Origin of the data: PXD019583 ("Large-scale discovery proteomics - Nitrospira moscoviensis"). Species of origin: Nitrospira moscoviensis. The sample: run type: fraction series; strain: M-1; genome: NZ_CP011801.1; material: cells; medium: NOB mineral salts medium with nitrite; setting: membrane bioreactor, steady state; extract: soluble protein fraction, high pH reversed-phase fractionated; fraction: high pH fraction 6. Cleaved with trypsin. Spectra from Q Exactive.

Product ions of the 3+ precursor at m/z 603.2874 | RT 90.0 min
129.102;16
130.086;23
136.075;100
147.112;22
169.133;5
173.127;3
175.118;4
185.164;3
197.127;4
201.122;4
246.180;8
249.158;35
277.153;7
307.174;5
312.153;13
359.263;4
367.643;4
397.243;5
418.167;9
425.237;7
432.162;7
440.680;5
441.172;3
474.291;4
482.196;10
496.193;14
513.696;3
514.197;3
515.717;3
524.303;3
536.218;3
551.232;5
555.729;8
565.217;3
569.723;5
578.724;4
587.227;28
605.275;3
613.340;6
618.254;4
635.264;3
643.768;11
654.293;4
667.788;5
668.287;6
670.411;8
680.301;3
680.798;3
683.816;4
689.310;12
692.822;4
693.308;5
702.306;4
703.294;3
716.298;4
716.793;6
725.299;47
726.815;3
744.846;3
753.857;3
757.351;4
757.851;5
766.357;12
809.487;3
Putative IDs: {"YLFGTNEQFPVDIVK plus a calcium ion in place of two protons (+37.947 Da), site not determined": "90%"}
Observed mass: 1806.840 Da
Peak identities:
136.075  immonium Y
249.158  a2
130.086  y1-NH3
147.112  y1
129.102  y1-H2O
312.153  int. PVD
766.357  y13^2+
246.180  y2
670.411  y6
277.153  b2
425.237  int. PVDI
757.851  y13-H2O^2+ M+1
169.133  int. PV-CO
197.127  int. PV
359.263  y3
692.822  y12^2+
474.291  y4
683.816  y12-H2O^2+
757.351  y13-H2O^2+
605.275  y10-NH3^2+
524.303  int. PVDIV